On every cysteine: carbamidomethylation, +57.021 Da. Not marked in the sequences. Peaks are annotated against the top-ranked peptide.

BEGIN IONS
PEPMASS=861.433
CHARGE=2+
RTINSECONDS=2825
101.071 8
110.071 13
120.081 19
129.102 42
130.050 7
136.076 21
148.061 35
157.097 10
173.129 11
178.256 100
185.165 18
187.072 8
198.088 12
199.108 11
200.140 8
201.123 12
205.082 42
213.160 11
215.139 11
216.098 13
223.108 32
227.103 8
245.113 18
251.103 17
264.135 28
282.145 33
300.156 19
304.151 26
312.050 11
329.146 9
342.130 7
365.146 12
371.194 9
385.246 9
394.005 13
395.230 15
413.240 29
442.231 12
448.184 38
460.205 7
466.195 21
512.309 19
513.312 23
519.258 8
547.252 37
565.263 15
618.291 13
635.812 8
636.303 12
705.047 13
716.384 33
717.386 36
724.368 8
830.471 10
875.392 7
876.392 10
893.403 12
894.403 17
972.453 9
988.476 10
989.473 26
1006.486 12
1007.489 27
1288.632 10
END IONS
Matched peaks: immonium Q at 101.071, y1-H2O at 130.050, immonium Y at 136.076, y1 at 148.061, y2-H2O at 187.072, y2 at 205.082, a2 at 223.108, b2 at 251.103, int(PTT-H2O) at 282.145, int(PTT) at 300.156, y3 at 304.151, int(AQE) at 329.146, b3 at 365.146, int(QEL) at 371.194, int(LPTT) at 413.240, int(AQEL) at 442.231, b4-H2O at 448.184, b4 at 466.195, int(PTTLV) at 512.309, b5-H2O at 547.252, b5 at 565.263, b6-H2O at 618.291, b6 at 636.303, y7 at 716.384, b8-H2O at 875.392, b8 at 893.403, b9-H2O at 988.476, b9 at 1006.486
Proposed peptides:
#1 SYNTVAQELPTTLVGE	0.99
Modifications: none; Molecular formula: C75H120N18O28; Theoretical neutral mass: 1720.8519 Da; Protein match: Protein SON (SON, P18583); Organism: Homo sapiens; Neutral mass: 1720.851 Da; Order not shown by the fragments: S1-Y2, Q7-E8, P10-L13

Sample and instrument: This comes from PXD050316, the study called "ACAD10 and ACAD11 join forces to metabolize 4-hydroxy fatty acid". Organism of origin: Homo sapiens. Sample details: material: cell lysate affinity pull-down; extract: anti-HA pull-down. Proteolysis was carried out with Glu-C. Instrument and fragmentation method: Orbitrap Fusion Lumos, HCD.